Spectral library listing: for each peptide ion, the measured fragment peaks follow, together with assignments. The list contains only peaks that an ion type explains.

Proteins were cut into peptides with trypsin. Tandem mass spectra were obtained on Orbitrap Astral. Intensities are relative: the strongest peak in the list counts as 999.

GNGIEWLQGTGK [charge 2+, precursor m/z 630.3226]
129.102 729 y1-H2O
147.113 283 y1
172.071 407 b2
204.134 350 y2
229.093 756 b3
325.151 353 b4-NH3
362.203 864 y4
472.250 291 y5-H2O
473.234 331 y5-NH3
490.262 337 y5
603.345 880 y6
789.426 820 y7
918.465 999 y8
Est. probability: 99%

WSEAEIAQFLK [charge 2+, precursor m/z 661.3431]
120.081 389 Imm-F
129.102 292 y1-H2O
147.112 220 y1
159.092 999 Imm-W
407.265 267 y3
606.360 425 y5
719.444 268 y6
848.486 226 y7
919.526 242 y8
Est. probability: 99%